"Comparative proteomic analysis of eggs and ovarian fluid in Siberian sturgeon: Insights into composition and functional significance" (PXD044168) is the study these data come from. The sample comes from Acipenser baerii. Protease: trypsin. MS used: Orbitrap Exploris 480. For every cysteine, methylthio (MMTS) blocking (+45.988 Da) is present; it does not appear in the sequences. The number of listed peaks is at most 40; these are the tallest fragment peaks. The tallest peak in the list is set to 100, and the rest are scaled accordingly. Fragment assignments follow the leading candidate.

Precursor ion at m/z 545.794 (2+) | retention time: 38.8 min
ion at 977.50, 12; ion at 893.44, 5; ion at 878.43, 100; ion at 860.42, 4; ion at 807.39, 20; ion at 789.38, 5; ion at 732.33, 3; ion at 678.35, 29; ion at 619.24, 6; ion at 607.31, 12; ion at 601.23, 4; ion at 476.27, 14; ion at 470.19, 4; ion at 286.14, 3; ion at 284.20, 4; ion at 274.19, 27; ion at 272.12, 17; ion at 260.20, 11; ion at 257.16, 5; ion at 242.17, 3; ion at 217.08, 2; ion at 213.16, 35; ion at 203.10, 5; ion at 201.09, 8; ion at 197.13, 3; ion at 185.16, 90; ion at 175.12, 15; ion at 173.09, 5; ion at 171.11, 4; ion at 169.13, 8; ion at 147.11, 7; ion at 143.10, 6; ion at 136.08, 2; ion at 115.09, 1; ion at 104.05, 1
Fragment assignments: 147.11 is y1, 260.20 is y2, 476.27 is y4, 607.31 is y5, 678.35 is y6, 807.39 is y7, 878.43 is y8, 977.50 is y9, 213.16 is b2, 284.20 is b3, 789.38 is y7-H2O, 860.42 is y8-H2O, 185.16 is a2, 171.11 is internal VA, 173.09 is internal AE-CO, 201.09 is internal AE, 217.08 is internal SE, 272.12 is internal AEA, 104.05 is immonium M
Leading candidate: LVAEAMSELK, high
Mods: none
Molecular formula: C47H83N11O16S
Bond coverage: 8 of 9
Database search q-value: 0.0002
Neutral mass: 1089.573 Da
Stretches of unproven order: S7-E8